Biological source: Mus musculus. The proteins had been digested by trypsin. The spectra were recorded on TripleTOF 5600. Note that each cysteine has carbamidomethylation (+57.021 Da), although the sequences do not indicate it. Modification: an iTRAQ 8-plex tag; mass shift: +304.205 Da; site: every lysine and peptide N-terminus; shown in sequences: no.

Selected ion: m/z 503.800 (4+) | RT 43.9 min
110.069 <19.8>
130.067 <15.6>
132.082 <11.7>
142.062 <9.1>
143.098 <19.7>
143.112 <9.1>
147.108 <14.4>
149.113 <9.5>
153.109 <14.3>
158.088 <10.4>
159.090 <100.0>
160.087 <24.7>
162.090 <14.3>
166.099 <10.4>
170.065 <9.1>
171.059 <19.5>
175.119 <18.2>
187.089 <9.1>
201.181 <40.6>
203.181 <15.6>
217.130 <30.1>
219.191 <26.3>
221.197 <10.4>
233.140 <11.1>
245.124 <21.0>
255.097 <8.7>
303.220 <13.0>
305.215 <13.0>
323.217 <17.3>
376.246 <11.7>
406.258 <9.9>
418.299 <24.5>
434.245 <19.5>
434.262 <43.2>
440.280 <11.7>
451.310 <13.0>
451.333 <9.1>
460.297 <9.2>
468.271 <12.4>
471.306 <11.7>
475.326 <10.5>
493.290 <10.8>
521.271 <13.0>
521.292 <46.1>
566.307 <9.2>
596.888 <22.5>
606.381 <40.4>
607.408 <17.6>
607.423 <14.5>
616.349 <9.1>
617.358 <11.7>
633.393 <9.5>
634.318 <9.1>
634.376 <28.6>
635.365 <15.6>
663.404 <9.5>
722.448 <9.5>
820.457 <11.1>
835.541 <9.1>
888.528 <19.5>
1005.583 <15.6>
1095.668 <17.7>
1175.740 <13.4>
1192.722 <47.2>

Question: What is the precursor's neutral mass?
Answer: Evaluating 4 × (m/z − 1.00728) gives 2011.171 Da.

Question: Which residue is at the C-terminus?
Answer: Arginine (R)

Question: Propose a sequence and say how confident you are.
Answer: ESLWPFLIDKR - 0.99

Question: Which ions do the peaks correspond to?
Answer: immonium W (159.090), y7+ (1192.722), b2+ (521.292), b1+ (434.262), a3+ (606.381), b3+ (634.376), y1+ (175.119), y6+ (1095.668), y2+ (607.423), y7-NH3+ (1175.740), whole tag (305.215), b4+ (820.457), a2+ (493.290), a1+ (406.258), y3+ (722.448), b3-H2O+ (616.349), y4+ (835.541)

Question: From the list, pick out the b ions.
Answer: b1, b2, b3 and b4.

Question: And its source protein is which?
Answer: Methionine adenosyltransferase 2 subunit beta (Mat2b, Q99LB6), residues 317 to 327.

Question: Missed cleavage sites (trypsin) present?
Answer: The enzyme failed to cut after K10, giving a count of 1.

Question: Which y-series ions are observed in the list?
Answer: y1, y2, y3, y4, y6 and y7.